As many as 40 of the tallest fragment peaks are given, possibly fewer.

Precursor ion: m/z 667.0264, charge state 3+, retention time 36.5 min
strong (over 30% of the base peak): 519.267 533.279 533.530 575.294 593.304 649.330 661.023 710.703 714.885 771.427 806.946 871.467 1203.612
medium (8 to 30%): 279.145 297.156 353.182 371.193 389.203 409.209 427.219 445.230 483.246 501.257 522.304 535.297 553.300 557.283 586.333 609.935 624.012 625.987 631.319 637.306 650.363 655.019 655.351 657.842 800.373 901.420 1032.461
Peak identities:
| m/z | ion |
|---|---|
| 522.304 | y8 2+ |
| 586.333 | y9 2+ |
| 650.363 | y10 2+ |
| 714.885 | y11 2+ |
| 771.427 | y12 2+ |
| 806.946 | y13 2+ |
| 871.467 | y14 2+ |
| 624.012 | y15 3+ |
| 553.300 | b5-H2O |
| 661.023 | parent-H2O 3+ |
| 353.182 | internal LEQ-H2O |
| 371.193 | internal LEQ |
Candidates:
1. EKEALEQQRQQLLTER | fairly high, 90%
Formula: C83H143N27O30 | Calculated monoisotopic mass: 1998.0494 Da | Precursor error: +4.0 ppm | Explained intensity: 33% | Organism: Mus musculus | Neutral mass: 1998.057 Da

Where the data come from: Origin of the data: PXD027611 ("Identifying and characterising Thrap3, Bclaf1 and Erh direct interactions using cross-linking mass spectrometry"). Sample: Mus musculus. Conditions of this sample: strain: mouse embryonic stem cells; material: nuclear extract; treatment: DSSO cross-linking; extract: anti-ARID1A immunoprecipitation, high-pH reversed-phase fractionated. Protein cleavage by trypsin. Fragment spectra were generated by CID and measured on Orbitrap Fusion Lumos.